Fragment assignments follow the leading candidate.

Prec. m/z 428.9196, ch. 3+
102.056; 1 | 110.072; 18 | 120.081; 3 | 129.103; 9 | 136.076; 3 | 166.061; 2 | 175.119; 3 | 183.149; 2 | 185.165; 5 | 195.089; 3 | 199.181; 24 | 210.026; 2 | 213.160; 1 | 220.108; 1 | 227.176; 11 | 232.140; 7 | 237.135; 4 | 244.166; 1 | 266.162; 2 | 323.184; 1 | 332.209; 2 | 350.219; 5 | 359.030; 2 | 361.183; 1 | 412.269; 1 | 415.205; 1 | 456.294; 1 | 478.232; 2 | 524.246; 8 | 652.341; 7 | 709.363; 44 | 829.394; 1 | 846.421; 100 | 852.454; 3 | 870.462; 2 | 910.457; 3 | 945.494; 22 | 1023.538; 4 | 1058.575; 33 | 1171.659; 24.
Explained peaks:
  102.056 E immonium
  110.072 H immonium
  136.076 Y immonium
  175.119 y1
  185.165 internal LV-CO
  195.089 internal HG
  199.181 a2
  213.160 internal LV
  227.176 b2
  232.140 y2
  237.135 internal VH
  323.184 internal HGK
  350.219 internal LVH
  361.183 y3
  415.205 y7-NH3 2+
  478.232 internal GKYE
  524.246 y4
  652.341 y5
  709.363 y6
  829.394 y7-NH3
  846.421 y7
  945.494 y8
  1058.575 y9
  1171.659 y10
Peptide matches:
1) LLLVHGKYEGR 0.99
Intensity explained: 89%; Bonds covered: 10 of 10; Source protein: Cyst specific protein CSP 21, putative (ACA1_075240, L8HFK9); Measured neutral mass: 1283.737 Da; Residues the ladder does not order: none

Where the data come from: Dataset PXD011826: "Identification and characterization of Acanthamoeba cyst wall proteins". The sample derives from Acanthamoeba castellanii str. Neff. Conditions of this sample: strain: Neff; material: purified mature cyst walls. Digestion of the proteins employed trypsin.